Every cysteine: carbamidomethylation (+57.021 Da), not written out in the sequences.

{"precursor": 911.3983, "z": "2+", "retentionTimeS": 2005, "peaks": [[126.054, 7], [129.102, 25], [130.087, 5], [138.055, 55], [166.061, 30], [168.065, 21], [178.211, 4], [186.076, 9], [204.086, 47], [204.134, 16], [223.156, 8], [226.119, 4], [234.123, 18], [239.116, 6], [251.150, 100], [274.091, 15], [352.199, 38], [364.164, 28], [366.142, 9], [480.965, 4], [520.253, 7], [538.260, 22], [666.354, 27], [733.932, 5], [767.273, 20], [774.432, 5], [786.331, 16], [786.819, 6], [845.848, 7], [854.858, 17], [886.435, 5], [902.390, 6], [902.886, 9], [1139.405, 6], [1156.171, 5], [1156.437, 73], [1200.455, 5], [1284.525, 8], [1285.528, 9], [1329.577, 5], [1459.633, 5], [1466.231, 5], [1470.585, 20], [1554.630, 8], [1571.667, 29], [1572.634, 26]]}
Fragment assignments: none made
Candidate: unidentified

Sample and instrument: The sample under study is from Homo sapiens. Proteolysis was carried out with trypsin. The spectra were recorded with HCD fragmentation.